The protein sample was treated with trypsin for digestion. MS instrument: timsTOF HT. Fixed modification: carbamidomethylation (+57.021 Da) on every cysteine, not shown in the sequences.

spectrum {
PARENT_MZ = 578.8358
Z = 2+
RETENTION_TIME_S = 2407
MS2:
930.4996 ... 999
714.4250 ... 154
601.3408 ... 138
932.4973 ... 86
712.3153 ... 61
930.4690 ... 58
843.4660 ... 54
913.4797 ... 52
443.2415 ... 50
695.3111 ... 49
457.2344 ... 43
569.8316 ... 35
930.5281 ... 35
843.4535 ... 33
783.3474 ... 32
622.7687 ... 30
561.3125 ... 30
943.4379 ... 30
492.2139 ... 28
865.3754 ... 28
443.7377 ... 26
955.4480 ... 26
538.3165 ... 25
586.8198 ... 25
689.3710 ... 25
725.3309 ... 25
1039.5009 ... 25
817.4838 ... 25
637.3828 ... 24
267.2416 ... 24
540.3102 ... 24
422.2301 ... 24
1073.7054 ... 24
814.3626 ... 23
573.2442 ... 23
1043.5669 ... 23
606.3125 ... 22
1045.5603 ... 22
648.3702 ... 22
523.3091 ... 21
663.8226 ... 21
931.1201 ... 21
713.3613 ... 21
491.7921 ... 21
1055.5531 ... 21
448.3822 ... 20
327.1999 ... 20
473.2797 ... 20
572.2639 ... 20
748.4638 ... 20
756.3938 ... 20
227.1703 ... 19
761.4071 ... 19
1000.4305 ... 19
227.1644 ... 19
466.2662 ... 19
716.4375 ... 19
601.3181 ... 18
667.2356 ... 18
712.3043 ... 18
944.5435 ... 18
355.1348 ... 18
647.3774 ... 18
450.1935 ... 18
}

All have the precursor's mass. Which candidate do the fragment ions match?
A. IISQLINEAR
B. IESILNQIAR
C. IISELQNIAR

Candidate C: IISELQNIAR. A count of matched b and y ions gives 4 for A, 4 for B and 8 for C.

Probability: 99%
Assignments:
422.2301	y(7)(2+)
443.2415	b(4)
457.2344	y(8)-17(2+)
473.2797	y(4)
538.3165	b(5)-18
569.8316	p-18(2+)
601.3408	y(5)
714.4250	y(6)
843.4660	y(7)
913.4797	y(8)-17
930.4996	y(8)
1043.5669	y(9)